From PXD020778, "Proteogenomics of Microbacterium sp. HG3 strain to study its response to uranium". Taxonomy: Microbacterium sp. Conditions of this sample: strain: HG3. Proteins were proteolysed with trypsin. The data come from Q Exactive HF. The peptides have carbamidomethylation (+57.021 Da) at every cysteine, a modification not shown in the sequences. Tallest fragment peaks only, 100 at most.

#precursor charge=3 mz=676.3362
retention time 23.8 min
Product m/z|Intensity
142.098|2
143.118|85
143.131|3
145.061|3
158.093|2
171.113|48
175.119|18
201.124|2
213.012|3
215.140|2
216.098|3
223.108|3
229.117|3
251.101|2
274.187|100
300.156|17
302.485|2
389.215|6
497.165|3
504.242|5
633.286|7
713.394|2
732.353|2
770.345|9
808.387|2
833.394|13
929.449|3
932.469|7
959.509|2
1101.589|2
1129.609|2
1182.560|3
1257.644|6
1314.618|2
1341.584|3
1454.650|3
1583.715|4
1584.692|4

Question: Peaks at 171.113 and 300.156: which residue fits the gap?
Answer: The two peaks differ by 129.043; this matches glutamate (E), residue mass 129.043.

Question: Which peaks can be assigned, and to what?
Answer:
y1: 175.119
y2: 274.187
y3: 389.215
y4: 504.242
y5: 633.286
y6: 770.345
y11: 1314.618
b2: 171.113
b3: 300.156
b7: 713.394
b11: 1129.609
y1-17: 158.093
a2: 143.118
internal-SG: 145.061
internal-LS: 201.124
internal-VE: 229.117
internal-HEDD: 497.165

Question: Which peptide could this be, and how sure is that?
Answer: AVELSGRPYGVQHEDDVR
Confidence: 0.99

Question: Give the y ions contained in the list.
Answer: y1, y2, y3, y4, y5, y6 and y11.